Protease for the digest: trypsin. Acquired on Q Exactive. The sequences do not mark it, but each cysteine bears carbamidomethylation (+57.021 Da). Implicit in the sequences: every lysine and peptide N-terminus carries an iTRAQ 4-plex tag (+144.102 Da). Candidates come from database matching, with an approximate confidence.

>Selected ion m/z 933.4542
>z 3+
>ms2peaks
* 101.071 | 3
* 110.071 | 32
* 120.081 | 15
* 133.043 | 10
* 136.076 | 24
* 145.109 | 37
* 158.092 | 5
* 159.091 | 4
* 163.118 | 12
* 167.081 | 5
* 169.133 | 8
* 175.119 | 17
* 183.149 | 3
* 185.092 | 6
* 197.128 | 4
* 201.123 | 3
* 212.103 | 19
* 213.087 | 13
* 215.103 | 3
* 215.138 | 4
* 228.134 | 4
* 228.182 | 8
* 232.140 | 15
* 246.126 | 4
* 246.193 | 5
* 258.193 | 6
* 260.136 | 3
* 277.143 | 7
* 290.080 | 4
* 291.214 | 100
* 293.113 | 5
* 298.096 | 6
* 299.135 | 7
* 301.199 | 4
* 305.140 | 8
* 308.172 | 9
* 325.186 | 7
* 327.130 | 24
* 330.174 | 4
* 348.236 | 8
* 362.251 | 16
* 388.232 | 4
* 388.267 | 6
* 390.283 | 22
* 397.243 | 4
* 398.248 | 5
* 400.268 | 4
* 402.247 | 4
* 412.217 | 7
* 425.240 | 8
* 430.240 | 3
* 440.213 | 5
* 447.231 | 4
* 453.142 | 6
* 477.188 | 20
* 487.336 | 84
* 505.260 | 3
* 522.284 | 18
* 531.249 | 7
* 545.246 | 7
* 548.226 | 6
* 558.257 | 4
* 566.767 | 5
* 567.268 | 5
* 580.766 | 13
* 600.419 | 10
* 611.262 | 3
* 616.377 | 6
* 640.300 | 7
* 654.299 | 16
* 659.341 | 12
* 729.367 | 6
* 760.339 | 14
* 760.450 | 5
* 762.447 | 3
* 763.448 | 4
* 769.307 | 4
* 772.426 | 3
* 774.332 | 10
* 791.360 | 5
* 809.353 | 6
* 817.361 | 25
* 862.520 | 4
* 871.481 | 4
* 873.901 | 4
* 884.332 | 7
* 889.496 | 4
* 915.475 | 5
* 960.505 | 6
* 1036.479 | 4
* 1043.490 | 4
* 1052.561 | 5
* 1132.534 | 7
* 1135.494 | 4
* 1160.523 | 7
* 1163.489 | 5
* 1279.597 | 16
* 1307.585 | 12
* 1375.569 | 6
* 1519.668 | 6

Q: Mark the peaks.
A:
  291.214 y1
  487.336 y3
  145.109 whole tag
  817.361 b14++
  136.076 Imm-Y
  327.130 internal-PDN
  390.283 y2
  477.188 b3
  212.103 internal-PN
  1279.597 a11
  654.299 b11++
  120.081 Imm-F
  760.339 b13++
  580.766 b10++
  213.087 internal-PD
  1307.585 b11
  774.332 b6-NH3
  600.419 y4
  133.043 Imm-C(cam)
  169.133 internal-PV-CO
  305.140 b1
  1132.534 a10
  299.135 internal-PNS
  545.246 b9++
  1160.523 b10
  277.143 a1
  453.142 internal-YEC
  548.226 b4
  1519.668 b13
  185.092 internal-PD-CO
  440.213 internal-PDNL
  760.450 y5
  293.113 internal-YE
  1052.561 y7
  791.360 b6
  889.496 y6
  873.901 b15++
  871.481 y6-H2O
  228.134 internal-NL
  290.080 internal-EC
  197.128 internal-PV

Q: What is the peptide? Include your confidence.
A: CGDASRPNSAFPDNLYECLPVK (prob. 0.99)

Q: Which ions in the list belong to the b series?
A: b1, b3, b4, b6, b9, b10, b11, b13, b14 and b15.